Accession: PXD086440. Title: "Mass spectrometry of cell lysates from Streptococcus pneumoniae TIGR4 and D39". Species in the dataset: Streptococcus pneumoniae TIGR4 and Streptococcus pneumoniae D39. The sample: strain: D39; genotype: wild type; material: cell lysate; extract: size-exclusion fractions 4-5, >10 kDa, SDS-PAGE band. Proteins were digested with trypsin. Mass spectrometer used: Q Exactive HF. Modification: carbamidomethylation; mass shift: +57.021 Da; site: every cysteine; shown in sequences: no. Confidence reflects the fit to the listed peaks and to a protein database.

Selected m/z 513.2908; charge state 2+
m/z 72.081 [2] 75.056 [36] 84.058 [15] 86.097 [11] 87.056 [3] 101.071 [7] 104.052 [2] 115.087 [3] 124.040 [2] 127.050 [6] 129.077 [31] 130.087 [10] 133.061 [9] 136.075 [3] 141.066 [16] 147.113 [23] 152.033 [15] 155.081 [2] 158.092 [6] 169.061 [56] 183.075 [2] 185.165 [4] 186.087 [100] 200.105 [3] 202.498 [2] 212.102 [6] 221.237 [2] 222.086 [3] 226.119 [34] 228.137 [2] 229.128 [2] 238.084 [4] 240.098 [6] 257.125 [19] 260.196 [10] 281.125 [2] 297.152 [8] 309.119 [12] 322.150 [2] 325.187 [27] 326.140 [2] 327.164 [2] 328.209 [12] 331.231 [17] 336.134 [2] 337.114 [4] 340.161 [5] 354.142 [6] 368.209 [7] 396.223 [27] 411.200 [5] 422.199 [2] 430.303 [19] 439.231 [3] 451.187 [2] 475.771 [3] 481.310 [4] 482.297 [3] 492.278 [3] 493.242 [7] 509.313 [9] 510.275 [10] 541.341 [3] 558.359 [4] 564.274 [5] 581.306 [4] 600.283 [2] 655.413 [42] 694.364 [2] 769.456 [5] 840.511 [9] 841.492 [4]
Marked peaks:
| m/z | ion |
|---|---|
| 147.11 | y1+ |
| 260.20 | y2+ |
| 331.23 | y3+ |
| 430.30 | y4+ |
| 558.36 | y5+ |
| 655.41 | y6+ |
| 328.21 | y6++ |
| 769.46 | y7+ |
| 186.09 | b2+ |
| 257.13 | b3+ |
| 130.09 | y1-NH3+ |
| 541.34 | y5-NH3+ |
| 169.06 | b2-NH3+ |
| 240.10 | b3-NH3+ |
| 354.14 | b4-NH3+ |
| 451.19 | b5-NH3+ |
| 158.09 | a2+ |
| 229.13 | a3+ |
| 200.11 | int(QA) |
| 212.10 | int(NP) |
| 226.12 | int(PQ) |
| 325.19 | int(PQV) |
| 340.16 | int(NPQ) |
| 396.22 | int(PQVA) |
| 411.20 | int(QANP) |
| 439.23 | int(NPQV) |
| 72.08 | Imm-V |
| 86.10 | Imm-L/I |
| 87.06 | Imm-N |
| 101.07 | Imm-Q |
Plausible peptides:
* GQANPQVALK (prob. 99%)
Modified residues: none
Chemical formula: C44H76N14O14
Monoisotopic mass: 1024.5665 Da
Precursor mass error: +0.5 ppm
Share of listed intensity explained: 64%
Cleavages seen: 8 of 9
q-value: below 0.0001
Protein match: Aspartyl/glutamyl-tRNA(Asn/Gln) amidotransferase subunit B (gatB, Q04M42)
Organism: Streptococcus pneumoniae
Observed mass: 1024.567 Da
Order taken from the database: G1-Q2